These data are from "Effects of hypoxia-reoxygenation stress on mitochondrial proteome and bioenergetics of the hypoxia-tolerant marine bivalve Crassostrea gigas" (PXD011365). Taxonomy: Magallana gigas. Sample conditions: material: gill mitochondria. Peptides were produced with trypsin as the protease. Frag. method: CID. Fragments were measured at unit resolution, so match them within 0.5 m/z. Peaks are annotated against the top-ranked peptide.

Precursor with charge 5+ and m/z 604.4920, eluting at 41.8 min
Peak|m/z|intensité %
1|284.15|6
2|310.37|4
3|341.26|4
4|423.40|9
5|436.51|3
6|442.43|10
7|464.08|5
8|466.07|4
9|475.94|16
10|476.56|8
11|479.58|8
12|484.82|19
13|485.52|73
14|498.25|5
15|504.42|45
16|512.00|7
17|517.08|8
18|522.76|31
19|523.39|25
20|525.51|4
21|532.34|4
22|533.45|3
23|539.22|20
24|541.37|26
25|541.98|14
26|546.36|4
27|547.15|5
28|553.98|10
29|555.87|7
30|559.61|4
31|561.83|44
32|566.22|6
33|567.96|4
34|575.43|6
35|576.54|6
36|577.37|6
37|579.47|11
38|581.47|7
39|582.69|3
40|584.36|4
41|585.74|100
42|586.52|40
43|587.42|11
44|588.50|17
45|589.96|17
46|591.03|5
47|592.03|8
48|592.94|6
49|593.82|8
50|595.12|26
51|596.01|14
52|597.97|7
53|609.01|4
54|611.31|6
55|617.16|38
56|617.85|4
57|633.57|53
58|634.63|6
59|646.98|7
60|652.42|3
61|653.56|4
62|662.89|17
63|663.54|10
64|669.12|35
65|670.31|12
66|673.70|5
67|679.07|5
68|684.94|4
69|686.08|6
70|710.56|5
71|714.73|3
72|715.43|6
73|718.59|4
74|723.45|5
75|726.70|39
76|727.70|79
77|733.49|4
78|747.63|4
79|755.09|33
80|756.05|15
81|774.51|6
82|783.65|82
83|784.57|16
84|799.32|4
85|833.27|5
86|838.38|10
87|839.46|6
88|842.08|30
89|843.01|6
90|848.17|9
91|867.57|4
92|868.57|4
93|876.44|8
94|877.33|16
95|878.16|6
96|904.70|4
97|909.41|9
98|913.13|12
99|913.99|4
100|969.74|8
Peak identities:
484.82 → y15+++ or y10++
504.42 → b15+++
522.76 → y17+++
523.39 → b16+++
561.83 → b17+++
585.74 → b11++ or b18+++
617.16 → y20+++
633.57 → y13++
662.89 → b13++
669.12 → y14++
726.70 → y15++
727.70 → b22+++ or b14++
755.09 → y16++
783.65 → y17++
842.08 → b17++
848.17 → y18++
877.33 → b18++
913.13 → b19++
Peptide: M(+15.99)LGNHDKTEGAPGEGGDAALLEEGGALHGAK [near certain]
Modifications: oxidation on M1
Molecular formula: C125H200N38O47S
Matched intensity: 50%
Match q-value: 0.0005
Measured neutral mass: 3017.424 Da